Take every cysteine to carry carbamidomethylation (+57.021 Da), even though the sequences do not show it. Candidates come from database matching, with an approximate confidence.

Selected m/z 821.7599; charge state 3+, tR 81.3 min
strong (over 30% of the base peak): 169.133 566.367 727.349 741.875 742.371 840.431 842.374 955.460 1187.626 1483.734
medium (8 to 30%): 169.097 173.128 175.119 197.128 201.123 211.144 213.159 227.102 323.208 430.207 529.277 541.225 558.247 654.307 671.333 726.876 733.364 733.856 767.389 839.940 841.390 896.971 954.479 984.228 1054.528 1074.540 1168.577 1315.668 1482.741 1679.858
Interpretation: AGNSEVILPVPAFNVIN(+0.98)GGSHAGNK, probability 90%
Modified residues: deamidation on N17
Protein's organism: Homo sapiens
Order not shown by the fragments: A1-V6, P9-V10, P11-F13, G18-K25
Annotation: y15^2 742.371, y9 842.374, y10 955.460, y15 1483.734, y8 727.349, y17^2 840.431, y24-H2O^2 1187.626, int PV-CO 169.133, y18^2 896.971, int PAFN 430.207, int PV 197.128, b7 671.333, b7-NH3 654.307, y17 1679.858, int PAFNV 529.277, y15-H2O^2 733.364, b6-NH3 541.225, int LP 211.144, y11 1054.528, y12 1168.577, int PA 169.097, b6 558.247, b8-NH3 767.389, y15-NH3^2 733.856, int VI 213.159

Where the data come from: The sample analysed here came from Homo sapiens. Recorded for this sample: material: lung tissue; clinical group: adjacent non-malignant lung tissue; method: nanoLC-MS/MS, Q Exactive Plus, data-dependent, label-free. Fragmentation method: HCD.